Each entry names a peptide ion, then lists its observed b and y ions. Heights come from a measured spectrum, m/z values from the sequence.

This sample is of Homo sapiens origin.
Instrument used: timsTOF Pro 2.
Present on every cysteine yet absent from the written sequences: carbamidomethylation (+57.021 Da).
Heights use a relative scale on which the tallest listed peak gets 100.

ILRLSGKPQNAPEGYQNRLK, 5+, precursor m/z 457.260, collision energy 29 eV
• 384.7581:59 b7++
• 433.2845:100 b8++
• 497.3138:46 b9++
• 530.3409:84 y4
• 552.7935:77 y9++
• 589.8538:47 b11++
• 640.4141:53 b6
• 658.3995:98 y5
• 768.5090:84 b7
• 878.4843:47 y7
• 993.6204:57 b9
• 1007.5269:78 y8
• 1178.7004:47 b11

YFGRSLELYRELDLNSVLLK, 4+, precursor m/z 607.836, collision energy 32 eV
• 306.1505:84 b5++
• 362.6925:79 b6++
• 373.2809:58 y3
• 472.3493:82 y4
• 559.3813:58 y5
• 611.2936:83 b5
• 673.4243:90 y6
• 724.3777:46 b6
• 731.9169:57 y12++
• 764.4014:41 b12++
• 786.5084:42 y7
• 821.9149:80 b13++
• 853.4203:46 b7
• 878.4568:100 b14++
• 935.4783:28 b15++
• 966.5043:41 b8
• 978.9943:54 b16++
• 1085.0706:65 b18++

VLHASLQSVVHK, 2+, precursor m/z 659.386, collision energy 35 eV
• 284.1717:70 y2
• 350.2187:100 b3
• 383.2401:56 y3
• 421.2558:56 b4
• 482.3085:23 y4
• 569.3406:11 y5
• 621.3719:29 b6
• 697.3992:12 y6
• 749.4305:20 b7
• 810.4832:33 y7
• 836.4625:40 b8
• 897.5153:89 y8
• 935.5309:15 b9
• 968.5524:33 y9
• 1034.5994:15 b10
• 1105.6113:25 y10
• 1171.6582:4 b11

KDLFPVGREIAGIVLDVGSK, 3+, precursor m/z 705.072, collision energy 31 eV
• 357.2133:54 b3
• 390.2347:50 y4
• 504.2816:58 b4
• 578.3297:100 b10++
• 700.4028:90 b6
• 707.4066:52 y14++
• 717.4141:44 y7
• 805.4672:22 y16++
• 862.4907:76 b16++
• 879.0015:48 y17++
• 935.5435:61 y18++
• 993.0569:61 y19++
• 1071.6409:65 y11

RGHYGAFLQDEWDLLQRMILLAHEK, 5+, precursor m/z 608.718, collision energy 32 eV
• 286.1404:33 b5++
• 321.6590:58 b6++
• 351.1888:24 b3
• 395.1932:50 b7++
• 413.2143:50 y3
• 451.7352:47 b8++
• 484.2514:41 y4
• 514.2521:37 b4
• 515.7645:63 b9++
• 555.8262:33 y9++
• 571.2736:46 b5
• 573.2780:100 b10++
• 597.3355:43 y5
• 619.8555:72 y10++
• 637.7993:54 b11++
• 642.3107:32 b6
• 676.3976:55 y11++
• 710.4196:38 y6
• 732.9396:49 y12++
• 788.3524:59 b13++
• 789.3791:52 b7
• 790.4531:11 y13++
• 883.4927:42 y14++
• 902.4631:61 b8
• 948.0140:64 y15++
• 954.5441:25 y8
• 1005.5275:57 y16++
• 1030.5217:28 b9

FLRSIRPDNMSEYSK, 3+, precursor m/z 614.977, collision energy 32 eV
• 234.1448:13 y2
• 261.1598:6 b2
• 309.1921:11 b5++
• 387.2427:19 b6++
• 397.2082:26 y3
• 417.2609:11 b3
• 493.2825:16 b8++
• 504.2929:2 b4
• 526.2507:19 y4
• 535.7266:7 y9++
• 550.3040:18 b9++
• 613.2828:14 y5
• 615.8242:16 b10++
• 617.3770:8 b5
• 659.3403:24 b11++
• 713.8352:7 y12++
• 723.8616:100 b12++
• 744.3232:6 y6
• 773.4781:4 b6
• 791.8857:11 y13++
• 805.3932:34 b13++
• 848.9092:19 b14++
• 858.3662:22 y7
• 973.3931:8 y8
• 985.5578:5 b8
• 1070.4459:4 y9

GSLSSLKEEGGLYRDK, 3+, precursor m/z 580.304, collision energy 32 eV
• 258.1448:20 b3
• 262.1397:18 y2
• 337.1976:17 b7++
• 345.1768:16 b4
• 347.6978:27 y5++
• 404.7192:18 y7++
• 418.2408:28 y3
• 432.2089:17 b5
• 494.7509:29 b10++
• 523.2617:19 b11++
• 533.7618:25 y9++
• 545.2930:14 b6
• 579.8037:7 b12++
• 581.3042:24 y4
• 597.8093:26 y10++
• 654.3513:23 y11++
• 694.3882:23 y5
• 697.8674:37 y12++
• 741.3834:100 y13++
• 751.4097:16 y6
• 797.9254:26 y14++
• 802.4305:15 b8
• 808.4312:11 y7
• 931.4731:13 b9
• 937.4738:30 y8
• 1045.5160:17 b11
• 1066.5164:6 y9
• 1194.6113:15 y10

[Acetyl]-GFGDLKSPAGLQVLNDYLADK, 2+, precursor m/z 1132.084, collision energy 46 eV
• 419.1561:24 b4
• 532.2402:88 b5
• 747.3672:100 b7
• 838.3941:17 y7
• 951.4782:50 y8
• 1312.6896:10 b13
• 1516.8005:51 y14
• 1539.8165:34 b15